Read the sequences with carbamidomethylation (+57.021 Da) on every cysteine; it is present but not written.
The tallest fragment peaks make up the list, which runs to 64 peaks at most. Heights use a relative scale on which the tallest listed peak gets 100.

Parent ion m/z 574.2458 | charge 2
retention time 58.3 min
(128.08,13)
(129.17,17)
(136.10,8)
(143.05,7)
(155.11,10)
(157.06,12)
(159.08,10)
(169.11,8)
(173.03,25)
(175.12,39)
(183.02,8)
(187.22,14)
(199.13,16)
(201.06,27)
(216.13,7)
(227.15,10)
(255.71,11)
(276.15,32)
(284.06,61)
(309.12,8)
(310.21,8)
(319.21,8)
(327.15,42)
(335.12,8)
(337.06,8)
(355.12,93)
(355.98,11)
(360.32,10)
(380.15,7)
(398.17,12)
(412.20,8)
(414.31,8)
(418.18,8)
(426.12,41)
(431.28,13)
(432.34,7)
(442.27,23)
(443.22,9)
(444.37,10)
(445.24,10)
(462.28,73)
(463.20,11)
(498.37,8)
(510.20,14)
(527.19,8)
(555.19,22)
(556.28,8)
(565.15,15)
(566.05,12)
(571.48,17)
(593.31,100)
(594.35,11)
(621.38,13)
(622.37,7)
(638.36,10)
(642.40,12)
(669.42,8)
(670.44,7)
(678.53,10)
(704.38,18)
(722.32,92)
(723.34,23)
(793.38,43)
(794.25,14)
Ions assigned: y1 +R = 175.12; y2 +T = 276.15; y3 +W = 462.28; y4 +M = 593.31; y5 +E = 722.32; y6 +A = 793.38; b2 +(pyro)-QG = 169.11; b3 +D = 284.06; b4 +A = 355.12; b5 +A = 426.12; b6 +E = 555.19; y1-H2O = 157.06; y3-NH3 = 445.24; b4-H2O = 337.06; a4 = 327.15; a5 = 398.17; precursor-H2O++ = 565.15; imm. W = 159.08; b4 isotope = 355.98; y3 isotope = 463.20; b6 isotope = 556.28; y4 isotope = 594.35; y5 isotope = 723.34; y6 isotope = 794.25
Candidate sequences: {"(pyro)-QGDAAEMWTR": "confident"}
Modified residues: cyclisation to pyroglutamate on the N-terminus
Calculated mass: 1146.4764 Da
Explained intensity: 64%
Backbone bonds with an ion: 8 of 9
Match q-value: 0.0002
Order not fixed by the main ion series: Q1-G2

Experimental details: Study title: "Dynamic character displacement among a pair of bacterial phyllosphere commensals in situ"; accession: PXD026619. The study's record names Rhizobium sp. Leaf68 and Sphingomonas sp. Leaf257. The proteins had been digested by trypsin. How were the spectra acquired? On Orbitrap Fusion, using HCD. Fragment m/z values are accurate only to about 0.5.